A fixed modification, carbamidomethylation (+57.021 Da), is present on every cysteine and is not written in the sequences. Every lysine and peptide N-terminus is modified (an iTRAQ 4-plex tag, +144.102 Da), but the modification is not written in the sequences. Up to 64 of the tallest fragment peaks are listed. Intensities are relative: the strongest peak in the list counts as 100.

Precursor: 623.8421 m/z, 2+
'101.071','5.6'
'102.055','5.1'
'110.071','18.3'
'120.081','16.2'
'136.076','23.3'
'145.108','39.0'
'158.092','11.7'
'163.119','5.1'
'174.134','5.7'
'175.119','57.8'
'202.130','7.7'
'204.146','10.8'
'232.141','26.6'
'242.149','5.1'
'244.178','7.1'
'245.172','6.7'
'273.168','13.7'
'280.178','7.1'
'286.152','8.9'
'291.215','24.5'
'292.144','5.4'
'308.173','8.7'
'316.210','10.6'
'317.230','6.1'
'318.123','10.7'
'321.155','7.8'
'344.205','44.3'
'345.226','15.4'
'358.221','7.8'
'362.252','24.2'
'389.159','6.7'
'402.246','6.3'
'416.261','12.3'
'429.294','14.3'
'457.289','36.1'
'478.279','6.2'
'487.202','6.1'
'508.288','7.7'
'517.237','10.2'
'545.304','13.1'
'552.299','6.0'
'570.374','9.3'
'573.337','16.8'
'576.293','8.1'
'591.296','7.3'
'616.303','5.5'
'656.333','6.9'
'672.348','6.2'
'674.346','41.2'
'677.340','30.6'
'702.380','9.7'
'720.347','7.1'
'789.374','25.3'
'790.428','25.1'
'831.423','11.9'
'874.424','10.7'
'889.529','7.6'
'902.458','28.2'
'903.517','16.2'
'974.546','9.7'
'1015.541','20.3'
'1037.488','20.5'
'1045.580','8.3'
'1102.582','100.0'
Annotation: [(175.12, "y1 +R"), (416.26, "y3 +LQ"), (545.30, "y4 +E"), (674.35, "y5 +E"), (789.37, "y6 +D"), (902.46, "y7 +L"), (1015.54, "y8 +I"), (232.14, "b1 +S"), (345.23, "b2 +I"), (573.34, "b4 +LD"), (702.38, "b5 +E"), (831.42, "b6 +E"), (158.09, "y1-NH3"), (286.15, "y2-NH3"), (656.33, "y5-H2O"), (204.15, "a1"), (317.23, "a2"), (487.20, "internal LDEE"), (101.07, "Imm-Q"), (102.06, "Imm-E"), (145.11, "intact tag")]
Sequences that fit:
1. SILDEELQR | 0.99
Modifications: only the fixed ones; Monoisotopic mass: 1245.6687 Da; Precursor mass error: +0.8 ppm; Matched intensity: 38%; Cleavages seen: 7 of 8; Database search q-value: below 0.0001; From protein: Plectin (Plec, Q9QXS1); Position in protein: 2348-2356; Protein's organism: Mus musculus; Observed mass: 1245.670 Da; Residues whose order the peaks leave open: L7-Q8

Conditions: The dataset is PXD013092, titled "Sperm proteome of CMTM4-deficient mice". Taxon: Mus musculus. Sample conditions: material: sperm; itraq mix: Cmtm4 knockout and wild type. Enzymatic digestion was performed using trypsin. Instrument of acquisition: Q Exactive.